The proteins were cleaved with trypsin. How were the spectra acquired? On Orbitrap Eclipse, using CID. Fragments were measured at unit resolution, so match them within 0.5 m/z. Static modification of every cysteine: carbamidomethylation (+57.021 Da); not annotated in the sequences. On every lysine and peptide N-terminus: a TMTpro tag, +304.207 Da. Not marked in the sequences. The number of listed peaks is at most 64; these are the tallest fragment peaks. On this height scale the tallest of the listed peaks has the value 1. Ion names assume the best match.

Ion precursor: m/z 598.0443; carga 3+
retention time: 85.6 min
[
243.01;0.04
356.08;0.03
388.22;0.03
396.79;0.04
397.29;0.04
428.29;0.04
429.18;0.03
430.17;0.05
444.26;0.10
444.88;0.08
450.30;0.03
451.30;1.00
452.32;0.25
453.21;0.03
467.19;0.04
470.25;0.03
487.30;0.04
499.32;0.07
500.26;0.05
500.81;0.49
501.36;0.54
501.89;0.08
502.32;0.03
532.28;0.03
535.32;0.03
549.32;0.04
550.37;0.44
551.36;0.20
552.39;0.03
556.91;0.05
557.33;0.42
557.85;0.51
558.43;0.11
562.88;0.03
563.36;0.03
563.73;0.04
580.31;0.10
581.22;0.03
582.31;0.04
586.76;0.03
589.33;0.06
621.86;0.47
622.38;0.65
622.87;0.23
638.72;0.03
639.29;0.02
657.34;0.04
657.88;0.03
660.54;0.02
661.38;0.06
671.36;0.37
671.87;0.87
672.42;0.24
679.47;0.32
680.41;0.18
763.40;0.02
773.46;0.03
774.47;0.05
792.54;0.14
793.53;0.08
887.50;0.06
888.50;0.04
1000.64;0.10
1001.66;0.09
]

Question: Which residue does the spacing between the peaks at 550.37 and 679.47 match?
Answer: Gap of 129.10 observed, consistent with residue mass 129.04 for glutamate (E).

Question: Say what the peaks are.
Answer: 396.79 [y4^2]; 444.26 [b5^2]; 451.30 [y1]; 452.32 [y1 iso1]; 500.81 [b6^2]; 532.28 [b2]; 550.37 [y2]; 551.36 [y2 iso1]; 557.85 [b7^2]; 621.86 [b8^2]; 660.54 [b3]; 671.87 [b9^2]; 679.47 [y3]; 773.46 [b4]; 792.54 [y4]; 793.53 [y4 iso1]; 887.50 [b5]; 888.50 [b5 iso1]; 1000.64 [b6]

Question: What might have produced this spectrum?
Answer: QVQLNILEVK (0.99)

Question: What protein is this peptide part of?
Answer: Small ribosomal subunit protein uS3 (rpsC, A0A291QDP0), residues 97 to 106.

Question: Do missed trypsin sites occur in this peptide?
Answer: None present.

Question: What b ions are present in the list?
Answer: b2, b3, b4, b5, b6, b7, b8 and b9.

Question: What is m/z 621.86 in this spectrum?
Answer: m/z: 621.86 | Ion: b8^2 | Description: the first 8 residues (QVQLNILE), charge 2+